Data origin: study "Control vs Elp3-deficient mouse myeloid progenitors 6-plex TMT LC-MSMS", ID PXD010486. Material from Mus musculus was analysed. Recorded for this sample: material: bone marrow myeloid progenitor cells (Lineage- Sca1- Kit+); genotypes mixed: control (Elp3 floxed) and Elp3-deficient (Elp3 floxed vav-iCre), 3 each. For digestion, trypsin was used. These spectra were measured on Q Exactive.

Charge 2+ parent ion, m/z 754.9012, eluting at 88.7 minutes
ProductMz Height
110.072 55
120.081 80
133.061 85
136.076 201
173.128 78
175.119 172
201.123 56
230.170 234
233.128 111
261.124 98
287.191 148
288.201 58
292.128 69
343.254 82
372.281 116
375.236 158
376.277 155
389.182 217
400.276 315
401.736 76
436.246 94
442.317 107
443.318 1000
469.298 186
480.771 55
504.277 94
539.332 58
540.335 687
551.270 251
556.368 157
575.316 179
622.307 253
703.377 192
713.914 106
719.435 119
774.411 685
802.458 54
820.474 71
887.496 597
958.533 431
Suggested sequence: (tmt)-GLC(triox)AIAQAESLR [highly likely, 90%]
Mods: a TMT 6/10/11-plex tag on the N-terminus and trioxidation on C3
Precursor mass error: +0.7 ppm
Cleavages seen: 11 of 11
Residues the ladder does not order: none
Fragment ions: {"y(1) +R": 175.119, "y(2) +L": 288.201, "y(3) +S": 375.236, "y(4) +E": 504.277, "y(5) +A": 575.316, "y(6) +Q": 703.377, "y(7) +A": 774.411, "y(8) +I": 887.496, "y(9) +A": 958.533, "b(1) +(tmt)-G": 287.191, "b(2) +L": 400.276, "b(3) +C(triox)": 551.270, "b(4) +A": 622.307, "a(2)": 372.281, "int(SL-CO)": 173.128, "int(SL)": 201.123, "tag ion": 230.170}